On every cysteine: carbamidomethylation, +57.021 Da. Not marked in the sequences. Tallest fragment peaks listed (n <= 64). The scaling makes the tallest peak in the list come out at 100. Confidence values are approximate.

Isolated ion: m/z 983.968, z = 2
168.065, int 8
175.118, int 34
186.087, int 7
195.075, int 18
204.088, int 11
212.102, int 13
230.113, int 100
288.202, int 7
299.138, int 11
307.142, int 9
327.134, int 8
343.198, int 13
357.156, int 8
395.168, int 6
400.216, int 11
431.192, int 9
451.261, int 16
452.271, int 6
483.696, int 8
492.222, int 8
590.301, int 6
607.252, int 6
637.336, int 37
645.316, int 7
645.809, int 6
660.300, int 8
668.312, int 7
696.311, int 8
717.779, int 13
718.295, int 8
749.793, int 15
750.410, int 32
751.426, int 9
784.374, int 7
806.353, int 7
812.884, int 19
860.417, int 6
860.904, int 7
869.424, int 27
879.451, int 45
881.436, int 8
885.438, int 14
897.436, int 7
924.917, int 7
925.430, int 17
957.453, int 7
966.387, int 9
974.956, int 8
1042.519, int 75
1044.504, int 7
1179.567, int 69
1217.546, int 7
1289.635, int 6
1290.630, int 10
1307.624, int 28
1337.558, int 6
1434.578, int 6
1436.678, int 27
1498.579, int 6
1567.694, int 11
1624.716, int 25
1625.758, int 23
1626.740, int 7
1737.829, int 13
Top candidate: TQLGMEQHYELGEYIR (prob. 0.99)
Formula: C86H131N23O28S | Intensity explained: 72% | Cleavages seen: 13 of 15 | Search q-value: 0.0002 | Protein's organism: Homo sapiens | Specificity: one end was not made by the enzyme | Order taken from the database: T1-Q2, G12-E13
Interpreted peaks:
175.118	y1
288.202	y2
451.261	y3
637.336	y5
750.410	y6
879.451	y7
1042.519	y8
1179.567	y9
590.301	y9²⁺
1307.624	y10
1436.678	y11
1567.694	y12
784.374	y12²⁺
1624.716	y13
812.884	y13²⁺
1737.829	y14
869.424	y14²⁺
230.113	b2
343.198	b3
400.216	b4
660.300	b6
925.430	b8
1217.546	b10
1289.635	y10-H2O
1290.630	y10-NH3
645.316	y10-H2O²⁺
645.809	y10-NH3²⁺
860.417	y14-H2O²⁺
860.904	y14-NH3²⁺
924.917	y15-NH3²⁺
212.102	b2-H2O
974.956	parent-H2O²⁺
395.168	internal-EQH
431.192	internal-LGME

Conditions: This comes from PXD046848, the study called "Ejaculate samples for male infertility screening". The sample under study is from Homo sapiens. Sample conditions: material: seminal plasma; clinical group: healthy normozoospermic fertile. The protease here was trypsin. The mass spectrometer used for acquisition was Q Exactive HF.